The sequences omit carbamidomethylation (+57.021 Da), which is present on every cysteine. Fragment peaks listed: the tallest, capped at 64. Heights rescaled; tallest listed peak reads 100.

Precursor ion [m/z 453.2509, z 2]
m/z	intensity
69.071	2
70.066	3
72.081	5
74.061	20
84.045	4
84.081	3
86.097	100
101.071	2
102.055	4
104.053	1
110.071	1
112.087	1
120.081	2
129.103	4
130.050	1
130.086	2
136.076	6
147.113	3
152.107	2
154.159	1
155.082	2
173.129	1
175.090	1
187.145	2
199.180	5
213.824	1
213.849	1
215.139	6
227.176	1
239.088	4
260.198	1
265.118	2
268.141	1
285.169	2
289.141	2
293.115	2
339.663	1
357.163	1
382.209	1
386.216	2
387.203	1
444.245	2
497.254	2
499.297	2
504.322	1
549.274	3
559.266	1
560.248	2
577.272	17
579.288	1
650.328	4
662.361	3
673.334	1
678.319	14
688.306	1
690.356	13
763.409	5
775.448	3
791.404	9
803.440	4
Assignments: 147.113 [y1 +K], 577.272 [y5], 289.141 [y5++], 678.319 [y6 +T], 339.663 [y6++], 444.245 [b4], 559.266 [b5 +D], 130.086 [y1-NH3], 560.248 [y5-NH3], 72.081 [imm. V], 86.097 [imm. L/I]
First choice: KVTDDISK (toss-up)
Measured neutral mass: 904.487 Da

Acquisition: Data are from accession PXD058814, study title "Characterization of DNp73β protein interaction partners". Organism of origin: Homo sapiens. Protein cleavage by trypsin. Instrument: Q Exactive HF, HCD.